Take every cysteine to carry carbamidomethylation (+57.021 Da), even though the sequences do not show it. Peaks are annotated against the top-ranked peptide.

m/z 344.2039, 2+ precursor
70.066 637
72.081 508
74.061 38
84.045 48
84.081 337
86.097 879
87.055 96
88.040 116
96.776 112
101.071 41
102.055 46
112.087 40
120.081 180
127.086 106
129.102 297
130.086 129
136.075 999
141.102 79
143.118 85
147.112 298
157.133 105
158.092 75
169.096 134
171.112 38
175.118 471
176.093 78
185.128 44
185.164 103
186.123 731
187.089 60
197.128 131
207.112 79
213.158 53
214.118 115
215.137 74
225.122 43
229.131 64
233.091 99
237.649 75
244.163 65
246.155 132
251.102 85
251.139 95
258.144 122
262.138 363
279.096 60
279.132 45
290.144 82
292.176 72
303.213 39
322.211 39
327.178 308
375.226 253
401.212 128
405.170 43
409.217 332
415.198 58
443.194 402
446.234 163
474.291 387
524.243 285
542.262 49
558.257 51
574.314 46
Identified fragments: 86.097 Imm-L/I | 262.138 y2 | 84.081 Imm-K-NH3 | 147.112 y1 | 129.102 y1-H2O | 375.226 y3 | 130.086 y1-NH3 | 88.040 Imm-D | 157.133 a2 | 574.314 y6 | 185.128 b2
What it could be:
  LAAGLDK: 0.98
Modified residues: none
Elemental formula: C30H54N8O10
Theoretical neutral mass: 686.3963 Da
Precursor mass error: -4.4 ppm
Precursor neutral mass: 686.393 Da
Residues the ladder does not order: A3-G4

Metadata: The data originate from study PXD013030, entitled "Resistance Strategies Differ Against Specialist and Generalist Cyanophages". The sample: organism: Synechococcus; treatment: cyanophage infection. Proteolysis: trypsin. Recorded with HCD fragmentation (instrument: Q Exactive).